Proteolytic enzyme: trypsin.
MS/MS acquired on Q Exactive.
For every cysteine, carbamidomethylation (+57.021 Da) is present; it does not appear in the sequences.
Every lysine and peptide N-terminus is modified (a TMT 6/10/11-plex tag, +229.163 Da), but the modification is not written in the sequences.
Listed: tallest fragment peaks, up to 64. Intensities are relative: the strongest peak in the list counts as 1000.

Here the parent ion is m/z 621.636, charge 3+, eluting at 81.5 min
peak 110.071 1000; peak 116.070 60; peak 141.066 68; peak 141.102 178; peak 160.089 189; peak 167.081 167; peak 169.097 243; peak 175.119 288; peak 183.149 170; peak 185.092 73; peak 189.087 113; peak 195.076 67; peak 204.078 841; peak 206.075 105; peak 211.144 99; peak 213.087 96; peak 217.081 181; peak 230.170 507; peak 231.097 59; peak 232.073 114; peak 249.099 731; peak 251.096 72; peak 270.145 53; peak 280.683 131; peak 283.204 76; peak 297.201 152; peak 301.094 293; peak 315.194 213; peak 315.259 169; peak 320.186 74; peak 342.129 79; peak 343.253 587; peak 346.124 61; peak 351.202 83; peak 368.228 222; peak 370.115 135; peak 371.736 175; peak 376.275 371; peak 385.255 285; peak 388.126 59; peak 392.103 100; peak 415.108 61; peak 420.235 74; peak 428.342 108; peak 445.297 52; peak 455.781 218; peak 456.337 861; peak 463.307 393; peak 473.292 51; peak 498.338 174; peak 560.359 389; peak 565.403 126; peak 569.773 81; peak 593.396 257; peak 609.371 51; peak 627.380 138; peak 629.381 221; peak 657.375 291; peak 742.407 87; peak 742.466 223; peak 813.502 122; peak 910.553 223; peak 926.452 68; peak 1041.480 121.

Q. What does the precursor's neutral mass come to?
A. 1861.886 Da, calculated as (m/z − 1.00728) × 3.

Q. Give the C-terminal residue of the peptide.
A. Arginine, symbol R.

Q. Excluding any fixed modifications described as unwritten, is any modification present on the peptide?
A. Yes, namely phosphorylation on S6.

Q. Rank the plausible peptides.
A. LLHMDS[Phospho]DDEIPIR (99%)

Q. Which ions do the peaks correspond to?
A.
y_1 +R: 175.119
y_3 +PI: 385.255
y_4 +I: 498.338
y_5 +E: 627.380
y_6 +D: 742.407
b_1 +L: 343.253
b_2 +L: 456.337
b_3 +H: 593.396
b_3^2: 297.201
b_5^2 +MD: 420.235
y_3-NH3: 368.228
y_5-H2O: 609.371
y_8-H3PO4: 926.452
y_9-H3PO4: 1041.480
b_8-H3PO4^2: 569.773
a_1: 315.259
a_2: 428.342
a_3: 565.403
imm H: 110.071
cleaved tag: 230.170